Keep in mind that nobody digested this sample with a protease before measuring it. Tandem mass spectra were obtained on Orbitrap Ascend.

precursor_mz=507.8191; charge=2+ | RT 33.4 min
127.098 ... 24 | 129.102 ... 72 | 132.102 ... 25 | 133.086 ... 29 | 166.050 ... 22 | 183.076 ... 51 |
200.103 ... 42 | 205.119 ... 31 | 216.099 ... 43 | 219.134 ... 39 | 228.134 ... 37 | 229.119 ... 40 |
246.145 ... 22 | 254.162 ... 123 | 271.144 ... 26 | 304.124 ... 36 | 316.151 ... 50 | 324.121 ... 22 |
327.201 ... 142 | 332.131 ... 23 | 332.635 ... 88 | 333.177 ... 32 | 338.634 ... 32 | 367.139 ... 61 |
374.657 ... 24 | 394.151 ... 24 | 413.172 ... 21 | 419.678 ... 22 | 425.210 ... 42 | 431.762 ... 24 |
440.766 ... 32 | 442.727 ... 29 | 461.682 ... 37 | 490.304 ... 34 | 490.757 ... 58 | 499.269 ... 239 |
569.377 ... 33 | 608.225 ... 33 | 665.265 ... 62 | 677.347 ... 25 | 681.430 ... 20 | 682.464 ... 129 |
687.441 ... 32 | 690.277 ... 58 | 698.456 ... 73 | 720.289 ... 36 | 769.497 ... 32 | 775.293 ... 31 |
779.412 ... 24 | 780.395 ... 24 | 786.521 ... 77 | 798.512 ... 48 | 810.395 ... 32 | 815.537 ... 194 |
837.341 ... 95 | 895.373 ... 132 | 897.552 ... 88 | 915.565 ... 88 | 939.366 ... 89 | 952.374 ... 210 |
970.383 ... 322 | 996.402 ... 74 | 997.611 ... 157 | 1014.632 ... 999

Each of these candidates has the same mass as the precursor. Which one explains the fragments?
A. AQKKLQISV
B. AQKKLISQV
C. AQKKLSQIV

Candidate B: AQKKLISQV.

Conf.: very high
Ion assignments: 183.076 = b2-NH3, 200.103 = b2, 228.134 = y2-H2O, 229.119 = y2-NH3, 246.145 = y2, 316.151 = y3-NH3, 333.177 = y3, 440.766 = b8-NH3++, 569.377 = b5, 682.464 = b6, 687.441 = y6, 769.497 = b7, 798.512 = y7-NH3, 815.537 = y7, 897.552 = b8, 1014.632 = precursor